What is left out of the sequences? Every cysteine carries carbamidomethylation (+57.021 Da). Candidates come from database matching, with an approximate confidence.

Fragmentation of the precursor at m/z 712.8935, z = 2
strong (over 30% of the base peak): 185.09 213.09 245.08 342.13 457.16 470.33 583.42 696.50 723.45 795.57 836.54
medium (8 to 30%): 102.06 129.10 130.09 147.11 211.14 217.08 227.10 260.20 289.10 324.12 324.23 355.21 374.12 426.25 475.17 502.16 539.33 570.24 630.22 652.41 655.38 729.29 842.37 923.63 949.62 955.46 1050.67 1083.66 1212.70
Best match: DPECQVILPLLK, almost certain
Chemical formula: C64H109N15O19S | Monoisotopic mass: 1423.7745 Da | Mass error: -1.4 ppm | Intensity explained: 63% | Protein: Trifunctional purine biosynthetic protein adenosine-3 (GART, P22102) | Position in protein: 295-306 | Measured neutral mass: 1423.772 Da
Explained peaks: 147.11 is y1, 260.20 is y2, 470.33 is y4, 583.42 is y5, 696.50 is y6, 795.57 is y7, 923.63 is y8, 1083.66 is y9, 1212.70 is y10, 655.38 is y11²⁺, 213.09 is b2, 342.13 is b3, 502.16 is b4, 630.22 is b5, 729.29 is b6, 842.37 is b7, 955.46 is b8, 129.10 is y1-H2O, 130.09 is y1-NH3, 324.12 is b3-H2O, 185.09 is a2, 211.14 is internal LP, 227.10 is internal PE, 289.10 is internal CQ, 324.23 is internal ILP, 102.06 is imm E
Probably co-isolated: DEETLIALLAHAK, charge 2, m/z 712.39; its peaks: 245.08 is b2, 355.21 is y3, 374.12 is b3, 426.25 is y4, 475.17 is b4, 539.33 is y5, 652.41 is y6, 723.45 is y7, 836.54 is y8, 949.62 is y9, 1050.67 is y10

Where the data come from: Origin (species): Homo sapiens. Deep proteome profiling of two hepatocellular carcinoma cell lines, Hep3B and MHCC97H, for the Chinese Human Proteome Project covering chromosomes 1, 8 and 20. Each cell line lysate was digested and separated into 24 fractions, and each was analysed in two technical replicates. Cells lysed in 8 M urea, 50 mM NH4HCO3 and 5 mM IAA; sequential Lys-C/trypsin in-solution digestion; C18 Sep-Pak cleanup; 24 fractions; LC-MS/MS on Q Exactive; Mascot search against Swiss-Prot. Ions fragmented via HCD.